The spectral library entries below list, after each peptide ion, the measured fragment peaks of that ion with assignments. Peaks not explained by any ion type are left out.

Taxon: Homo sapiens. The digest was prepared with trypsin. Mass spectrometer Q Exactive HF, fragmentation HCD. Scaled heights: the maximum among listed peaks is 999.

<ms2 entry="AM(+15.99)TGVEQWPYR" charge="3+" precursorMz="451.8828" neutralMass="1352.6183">
<Mz>101.072 102.056 112.088 136.076 159.092 175.120 218.122 219.080 258.146 338.183 418.208 435.237 458.208 476.220 621.321</Mz>
<rel>223 363 92 882 944 999 143 92 124 217 99 913 90 91 279</rel>
<ann>"Imm-Q" "Imm-E" "Imm-R-NH3" "Imm-Y" "Imm-W" "y1" "y3^2+" "b2" "int(TGV)" "y2" "y3-NH3" "y3" "b5-H2O" "b5" "y4"</ann>
</ms2>
Reliability: 99%